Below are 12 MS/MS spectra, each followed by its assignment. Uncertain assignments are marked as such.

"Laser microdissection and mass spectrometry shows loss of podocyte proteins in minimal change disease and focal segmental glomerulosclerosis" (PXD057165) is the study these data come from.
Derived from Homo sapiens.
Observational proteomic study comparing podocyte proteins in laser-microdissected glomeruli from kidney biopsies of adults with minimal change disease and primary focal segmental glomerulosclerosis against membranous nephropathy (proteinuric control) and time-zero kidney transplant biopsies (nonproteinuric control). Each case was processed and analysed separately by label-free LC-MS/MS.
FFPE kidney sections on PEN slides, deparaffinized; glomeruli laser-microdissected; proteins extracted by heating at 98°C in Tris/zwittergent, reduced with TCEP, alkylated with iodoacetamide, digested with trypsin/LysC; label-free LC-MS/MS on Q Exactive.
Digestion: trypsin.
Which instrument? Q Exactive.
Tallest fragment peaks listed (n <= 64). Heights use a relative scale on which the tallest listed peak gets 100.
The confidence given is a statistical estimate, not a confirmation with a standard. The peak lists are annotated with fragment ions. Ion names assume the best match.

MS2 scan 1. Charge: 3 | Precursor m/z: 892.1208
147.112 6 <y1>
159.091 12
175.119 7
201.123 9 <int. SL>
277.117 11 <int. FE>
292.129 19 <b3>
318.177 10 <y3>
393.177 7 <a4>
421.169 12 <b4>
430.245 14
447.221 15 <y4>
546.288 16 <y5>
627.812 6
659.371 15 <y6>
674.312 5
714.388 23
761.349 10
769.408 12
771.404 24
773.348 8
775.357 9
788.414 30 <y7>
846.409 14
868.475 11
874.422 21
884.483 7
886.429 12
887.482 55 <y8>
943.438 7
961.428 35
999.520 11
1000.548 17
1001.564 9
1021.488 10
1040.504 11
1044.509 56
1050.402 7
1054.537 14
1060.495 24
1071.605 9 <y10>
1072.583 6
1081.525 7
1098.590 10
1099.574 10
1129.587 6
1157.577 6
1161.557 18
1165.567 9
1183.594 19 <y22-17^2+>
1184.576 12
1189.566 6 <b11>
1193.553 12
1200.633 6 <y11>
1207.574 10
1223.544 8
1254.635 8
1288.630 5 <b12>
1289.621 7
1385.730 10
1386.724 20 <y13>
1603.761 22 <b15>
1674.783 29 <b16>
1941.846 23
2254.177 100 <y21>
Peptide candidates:
* SGFEPASLK(+14.02)EEVGEEAIVELVENGK	low
* SGFEPASLKE(+14.02)EVGEEAIVELVENGK	very low
* SGFEPASLKEE(+14.02)VGEEAIVELVENGK	very low
The peaks do not settle the modification site.
From protein: Myosin-9 (MYH9, P35579)

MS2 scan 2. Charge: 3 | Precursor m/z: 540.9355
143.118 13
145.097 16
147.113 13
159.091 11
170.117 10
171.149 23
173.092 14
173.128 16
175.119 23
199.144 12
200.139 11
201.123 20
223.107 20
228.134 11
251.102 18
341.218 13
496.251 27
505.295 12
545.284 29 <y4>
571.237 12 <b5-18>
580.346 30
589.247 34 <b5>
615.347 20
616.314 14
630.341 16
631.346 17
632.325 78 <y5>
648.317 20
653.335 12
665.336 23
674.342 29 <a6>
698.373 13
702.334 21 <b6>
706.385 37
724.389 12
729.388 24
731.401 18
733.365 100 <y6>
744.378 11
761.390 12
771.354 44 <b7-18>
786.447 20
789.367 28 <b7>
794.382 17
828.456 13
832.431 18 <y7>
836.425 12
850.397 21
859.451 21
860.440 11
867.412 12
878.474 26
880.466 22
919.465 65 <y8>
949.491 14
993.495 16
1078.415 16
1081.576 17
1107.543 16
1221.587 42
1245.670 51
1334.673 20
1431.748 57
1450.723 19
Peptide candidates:
* C(+57.02)RGQSISVTSIRPC(+57.02)	high
Bonds covered: 6 of 13; From protein: Complement component C7 (C7, P10643); Specificity: one end was not made by the enzyme

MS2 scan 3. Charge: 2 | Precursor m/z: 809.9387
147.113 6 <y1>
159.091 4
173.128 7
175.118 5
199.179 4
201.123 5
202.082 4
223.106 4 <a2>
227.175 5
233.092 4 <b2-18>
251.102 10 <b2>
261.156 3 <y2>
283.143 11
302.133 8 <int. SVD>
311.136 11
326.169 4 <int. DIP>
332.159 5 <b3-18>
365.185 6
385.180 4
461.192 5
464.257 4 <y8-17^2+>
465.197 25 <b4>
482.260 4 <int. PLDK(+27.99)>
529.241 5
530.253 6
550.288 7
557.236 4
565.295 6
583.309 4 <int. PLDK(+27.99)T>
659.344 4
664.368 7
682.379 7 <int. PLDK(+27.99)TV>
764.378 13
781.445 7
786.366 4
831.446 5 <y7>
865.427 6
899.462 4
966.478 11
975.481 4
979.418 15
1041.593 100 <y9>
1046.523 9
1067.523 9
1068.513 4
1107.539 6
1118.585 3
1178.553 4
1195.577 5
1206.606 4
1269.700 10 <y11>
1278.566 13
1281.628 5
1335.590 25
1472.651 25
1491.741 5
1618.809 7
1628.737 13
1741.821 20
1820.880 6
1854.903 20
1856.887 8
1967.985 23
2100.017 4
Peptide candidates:
* YSVDIPLDK(+27.99)TVVNK	high
Bonds covered: 7 of 13; From protein: Large ribosomal subunit protein eL27 (RPL27, P61353)

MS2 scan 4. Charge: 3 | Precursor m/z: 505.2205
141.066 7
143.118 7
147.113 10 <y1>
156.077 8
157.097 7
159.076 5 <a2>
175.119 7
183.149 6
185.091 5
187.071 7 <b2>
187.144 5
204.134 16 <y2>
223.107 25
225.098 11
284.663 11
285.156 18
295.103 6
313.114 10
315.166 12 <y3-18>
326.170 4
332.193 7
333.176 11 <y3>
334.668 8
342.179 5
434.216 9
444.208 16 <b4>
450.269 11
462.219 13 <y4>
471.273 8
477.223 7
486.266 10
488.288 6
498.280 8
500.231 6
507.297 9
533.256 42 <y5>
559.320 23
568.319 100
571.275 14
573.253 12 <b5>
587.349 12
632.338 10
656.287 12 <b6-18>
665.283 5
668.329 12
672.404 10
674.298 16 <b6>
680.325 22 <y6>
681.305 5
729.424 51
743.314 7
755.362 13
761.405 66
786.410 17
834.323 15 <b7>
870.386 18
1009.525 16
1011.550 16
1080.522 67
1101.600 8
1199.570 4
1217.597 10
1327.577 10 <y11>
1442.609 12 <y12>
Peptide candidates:
* ADDK(+14.02)ETC(+57.02)FAEEGK	low
* ADDKE(+14.02)TC(+57.02)FAEEGK	very low
* ADD(+14.02)KETC(+57.02)FAEEGK	very low
The peaks do not settle the modification site.
From protein: Albumin (ALB, P02768)

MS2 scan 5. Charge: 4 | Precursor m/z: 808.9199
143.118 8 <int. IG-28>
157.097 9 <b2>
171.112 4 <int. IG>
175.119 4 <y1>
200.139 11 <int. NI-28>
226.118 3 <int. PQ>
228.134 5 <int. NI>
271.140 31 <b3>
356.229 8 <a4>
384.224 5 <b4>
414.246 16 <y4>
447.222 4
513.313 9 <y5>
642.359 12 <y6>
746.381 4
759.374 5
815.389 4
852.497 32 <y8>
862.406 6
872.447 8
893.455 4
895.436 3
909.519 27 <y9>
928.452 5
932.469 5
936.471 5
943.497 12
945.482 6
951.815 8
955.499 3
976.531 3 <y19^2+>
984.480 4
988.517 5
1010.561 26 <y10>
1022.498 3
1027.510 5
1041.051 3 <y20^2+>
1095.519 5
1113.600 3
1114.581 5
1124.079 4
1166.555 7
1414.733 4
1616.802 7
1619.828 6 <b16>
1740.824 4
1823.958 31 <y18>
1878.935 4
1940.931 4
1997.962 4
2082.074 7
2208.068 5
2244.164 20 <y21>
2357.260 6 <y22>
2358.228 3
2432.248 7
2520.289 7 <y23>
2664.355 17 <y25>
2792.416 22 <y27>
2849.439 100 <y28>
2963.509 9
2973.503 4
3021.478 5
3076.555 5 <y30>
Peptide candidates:
* GVNIGGAGSYIYEKPLAEGPQVTGPIEVPAAR + a sodium ion in place of a proton (+21.982 Da) (site open)	high
From protein: Cysteine-rich protein 2 (CRIP2, P52943)

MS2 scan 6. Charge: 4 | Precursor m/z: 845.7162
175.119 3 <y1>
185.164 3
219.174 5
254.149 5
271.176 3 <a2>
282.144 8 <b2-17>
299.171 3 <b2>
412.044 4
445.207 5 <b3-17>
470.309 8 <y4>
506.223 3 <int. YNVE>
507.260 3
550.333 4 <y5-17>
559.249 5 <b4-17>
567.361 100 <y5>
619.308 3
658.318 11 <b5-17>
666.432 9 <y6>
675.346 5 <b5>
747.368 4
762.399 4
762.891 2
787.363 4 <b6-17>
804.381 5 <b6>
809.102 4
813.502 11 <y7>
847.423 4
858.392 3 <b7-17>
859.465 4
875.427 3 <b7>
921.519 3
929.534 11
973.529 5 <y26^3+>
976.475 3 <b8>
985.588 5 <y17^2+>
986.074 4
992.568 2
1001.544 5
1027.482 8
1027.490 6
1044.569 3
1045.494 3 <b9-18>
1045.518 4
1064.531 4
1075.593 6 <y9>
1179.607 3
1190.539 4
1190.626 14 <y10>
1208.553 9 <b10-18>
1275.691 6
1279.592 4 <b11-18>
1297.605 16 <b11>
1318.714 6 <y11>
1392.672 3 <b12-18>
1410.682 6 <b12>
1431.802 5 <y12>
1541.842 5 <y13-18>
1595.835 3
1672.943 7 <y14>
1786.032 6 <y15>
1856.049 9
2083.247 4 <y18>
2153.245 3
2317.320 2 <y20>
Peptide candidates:
* (+57.02)-QLYNVEATSYALLALLQLKDFDFVPPVVR	very low

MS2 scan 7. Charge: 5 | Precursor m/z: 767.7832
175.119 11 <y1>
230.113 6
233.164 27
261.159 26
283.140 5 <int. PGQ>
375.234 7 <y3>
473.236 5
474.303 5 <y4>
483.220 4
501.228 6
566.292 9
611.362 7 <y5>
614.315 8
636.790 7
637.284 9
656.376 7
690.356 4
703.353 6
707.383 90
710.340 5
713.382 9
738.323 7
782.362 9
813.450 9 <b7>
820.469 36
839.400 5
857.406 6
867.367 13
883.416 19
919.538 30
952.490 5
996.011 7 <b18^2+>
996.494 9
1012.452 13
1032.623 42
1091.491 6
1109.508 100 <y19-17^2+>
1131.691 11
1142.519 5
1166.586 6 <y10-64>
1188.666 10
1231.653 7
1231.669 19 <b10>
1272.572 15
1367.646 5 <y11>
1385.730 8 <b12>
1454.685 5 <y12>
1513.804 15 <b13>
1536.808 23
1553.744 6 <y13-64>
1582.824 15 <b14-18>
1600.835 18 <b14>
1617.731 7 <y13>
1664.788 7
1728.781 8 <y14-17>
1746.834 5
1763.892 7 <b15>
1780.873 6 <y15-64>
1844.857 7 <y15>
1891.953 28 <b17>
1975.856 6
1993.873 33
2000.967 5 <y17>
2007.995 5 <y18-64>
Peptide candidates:
* LSRDELVK(+14.02)FEPGQSYAGVVQYSHSQM(+15.99)QEHVSLR	moderate
* LSRDELVKFE(+14.02)PGQSYAGVVQYSHSQM(+15.99)QEHVSLR	very low
The peaks do not settle the modification site.
From protein: Collagen alpha-1(VI) chain (COL6A1, P12109)

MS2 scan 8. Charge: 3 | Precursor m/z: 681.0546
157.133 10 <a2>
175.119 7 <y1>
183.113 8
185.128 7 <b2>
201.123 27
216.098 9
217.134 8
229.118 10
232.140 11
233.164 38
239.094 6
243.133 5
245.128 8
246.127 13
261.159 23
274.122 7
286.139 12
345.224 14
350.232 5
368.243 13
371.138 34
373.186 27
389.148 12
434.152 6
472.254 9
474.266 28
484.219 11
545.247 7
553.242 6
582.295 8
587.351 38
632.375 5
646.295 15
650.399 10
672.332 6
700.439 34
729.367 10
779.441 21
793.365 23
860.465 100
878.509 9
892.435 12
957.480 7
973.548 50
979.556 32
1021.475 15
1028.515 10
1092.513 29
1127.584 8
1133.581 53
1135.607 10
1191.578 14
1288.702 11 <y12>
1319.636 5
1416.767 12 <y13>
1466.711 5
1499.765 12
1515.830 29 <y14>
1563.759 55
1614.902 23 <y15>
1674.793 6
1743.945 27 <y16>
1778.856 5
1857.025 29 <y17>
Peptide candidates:
* ALLEVVQSGGK(+14.02)NIELAVMR	very low
* ALLEVVQSGGKNIE(+14.02)LAVMR	very low
The peaks do not settle the modification site.

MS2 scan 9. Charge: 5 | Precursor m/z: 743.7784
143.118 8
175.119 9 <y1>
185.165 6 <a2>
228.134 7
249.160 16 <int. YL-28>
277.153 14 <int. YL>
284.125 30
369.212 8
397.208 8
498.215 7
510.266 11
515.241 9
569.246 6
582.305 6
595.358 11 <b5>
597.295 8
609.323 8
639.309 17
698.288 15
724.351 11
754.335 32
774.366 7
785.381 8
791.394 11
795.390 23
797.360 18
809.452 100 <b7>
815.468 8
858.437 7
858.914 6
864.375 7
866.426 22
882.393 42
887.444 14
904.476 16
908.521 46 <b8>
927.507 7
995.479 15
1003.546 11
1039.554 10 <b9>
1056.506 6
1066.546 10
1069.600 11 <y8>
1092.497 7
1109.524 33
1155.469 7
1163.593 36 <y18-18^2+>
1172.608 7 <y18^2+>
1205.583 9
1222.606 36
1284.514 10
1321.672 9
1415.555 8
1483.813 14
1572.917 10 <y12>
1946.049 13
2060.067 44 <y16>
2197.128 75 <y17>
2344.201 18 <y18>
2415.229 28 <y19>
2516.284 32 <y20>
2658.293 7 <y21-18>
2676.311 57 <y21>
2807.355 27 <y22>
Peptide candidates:
* LVRPEVDVMC(+57.02)TAFHDNEETFLK(+14.02)K(+14.02)YLYEIAR	very low

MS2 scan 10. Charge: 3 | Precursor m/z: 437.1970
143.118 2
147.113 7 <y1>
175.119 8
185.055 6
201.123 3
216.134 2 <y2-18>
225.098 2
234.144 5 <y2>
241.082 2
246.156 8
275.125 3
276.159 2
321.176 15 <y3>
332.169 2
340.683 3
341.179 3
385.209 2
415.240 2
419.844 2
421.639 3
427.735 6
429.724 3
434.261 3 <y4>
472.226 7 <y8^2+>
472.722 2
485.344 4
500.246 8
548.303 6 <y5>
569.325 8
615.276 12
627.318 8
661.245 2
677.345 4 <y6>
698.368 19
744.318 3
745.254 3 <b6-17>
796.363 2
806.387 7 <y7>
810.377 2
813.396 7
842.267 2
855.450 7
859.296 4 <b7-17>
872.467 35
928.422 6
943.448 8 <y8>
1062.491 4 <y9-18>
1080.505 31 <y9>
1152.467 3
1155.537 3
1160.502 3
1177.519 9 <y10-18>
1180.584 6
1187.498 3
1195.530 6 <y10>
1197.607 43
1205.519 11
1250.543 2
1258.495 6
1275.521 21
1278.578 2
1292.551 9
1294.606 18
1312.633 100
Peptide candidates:
* NN(+0.98)HHEENISSK	high
* N(+0.98)NHHEENISSK	very low
The peaks do not settle the modification site.
Bonds covered: 10 of 10; From protein: Spectrin alpha chain, non-erythrocytic 1 (SPTAN1, Q13813)

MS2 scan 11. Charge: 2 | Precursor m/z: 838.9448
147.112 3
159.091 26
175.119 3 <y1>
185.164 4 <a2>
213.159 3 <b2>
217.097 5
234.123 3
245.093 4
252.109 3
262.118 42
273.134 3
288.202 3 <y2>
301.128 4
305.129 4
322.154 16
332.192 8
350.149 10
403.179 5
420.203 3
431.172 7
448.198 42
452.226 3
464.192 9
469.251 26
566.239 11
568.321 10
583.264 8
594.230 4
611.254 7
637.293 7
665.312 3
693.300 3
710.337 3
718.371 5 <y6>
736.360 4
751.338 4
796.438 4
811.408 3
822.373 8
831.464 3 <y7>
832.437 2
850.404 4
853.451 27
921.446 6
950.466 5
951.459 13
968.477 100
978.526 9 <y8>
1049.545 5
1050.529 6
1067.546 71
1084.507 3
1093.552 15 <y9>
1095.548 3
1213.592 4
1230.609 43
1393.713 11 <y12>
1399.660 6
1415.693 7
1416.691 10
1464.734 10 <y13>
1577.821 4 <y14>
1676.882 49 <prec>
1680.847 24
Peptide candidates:
* VLAGDKN(+0.98)FITAEELR	high
Bonds covered: 9 of 14; From protein: Alpha-actinin-4 (ACTN4, O43707)

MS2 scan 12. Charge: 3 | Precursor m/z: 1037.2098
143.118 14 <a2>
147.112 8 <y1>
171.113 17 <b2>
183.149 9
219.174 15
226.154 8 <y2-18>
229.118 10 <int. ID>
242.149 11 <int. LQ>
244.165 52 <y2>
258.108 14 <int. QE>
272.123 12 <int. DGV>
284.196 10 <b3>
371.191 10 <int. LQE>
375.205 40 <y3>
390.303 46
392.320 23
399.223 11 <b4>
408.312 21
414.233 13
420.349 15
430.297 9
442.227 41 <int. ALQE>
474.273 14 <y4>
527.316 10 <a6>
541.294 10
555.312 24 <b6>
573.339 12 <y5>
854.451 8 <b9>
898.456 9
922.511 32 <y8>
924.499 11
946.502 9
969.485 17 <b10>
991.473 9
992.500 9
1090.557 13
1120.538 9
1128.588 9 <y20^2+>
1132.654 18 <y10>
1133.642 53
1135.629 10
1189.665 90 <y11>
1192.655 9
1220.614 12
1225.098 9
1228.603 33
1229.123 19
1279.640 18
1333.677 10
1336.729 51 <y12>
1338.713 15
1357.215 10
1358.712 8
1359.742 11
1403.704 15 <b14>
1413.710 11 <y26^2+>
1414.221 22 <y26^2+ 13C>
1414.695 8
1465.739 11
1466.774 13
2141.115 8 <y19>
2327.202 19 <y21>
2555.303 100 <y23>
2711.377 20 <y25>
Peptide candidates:
* GLIDGVVEADLVEALQEFGPISYVVVMPK and a sodium ion in place of a proton (+21.982 Da), position not fixed by the fragments	high
From protein: Heterogeneous nuclear ribonucleoprotein L (HNRNPL, P14866)